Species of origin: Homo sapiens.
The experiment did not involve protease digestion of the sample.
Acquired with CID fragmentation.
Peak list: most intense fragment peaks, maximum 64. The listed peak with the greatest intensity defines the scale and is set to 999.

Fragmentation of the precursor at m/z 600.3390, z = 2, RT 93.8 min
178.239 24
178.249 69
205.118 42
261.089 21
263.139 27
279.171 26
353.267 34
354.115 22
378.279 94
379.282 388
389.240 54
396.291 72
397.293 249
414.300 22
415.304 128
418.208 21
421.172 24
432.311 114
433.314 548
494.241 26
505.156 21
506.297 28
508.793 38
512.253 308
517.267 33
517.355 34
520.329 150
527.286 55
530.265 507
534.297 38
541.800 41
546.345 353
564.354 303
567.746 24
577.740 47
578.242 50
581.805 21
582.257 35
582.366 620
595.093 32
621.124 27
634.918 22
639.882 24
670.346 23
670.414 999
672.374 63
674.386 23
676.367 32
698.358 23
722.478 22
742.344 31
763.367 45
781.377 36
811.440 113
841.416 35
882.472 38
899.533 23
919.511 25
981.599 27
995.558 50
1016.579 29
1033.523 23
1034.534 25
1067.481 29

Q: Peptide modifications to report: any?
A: No.

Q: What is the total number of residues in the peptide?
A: Peptide length = 12 residues.

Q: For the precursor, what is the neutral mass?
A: From (m/z − 1.00728) × 2 we get 1198.663 Da.

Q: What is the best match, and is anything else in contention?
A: SMPTIPALALSV [confident]

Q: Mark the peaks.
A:
205.12,y2
389.24,y4
512.25,b5-H2O
530.27,b5
670.41,y7
698.36,b7
811.44,b8
882.47,b9
981.60,y10
995.56,b10

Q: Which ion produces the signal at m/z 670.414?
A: The peak at m/z 670.414 belongs to y7, i.e. the last 7 residues (PALALSV), charge 1+.

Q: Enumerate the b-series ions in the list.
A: b5, b7, b8, b9 and b10.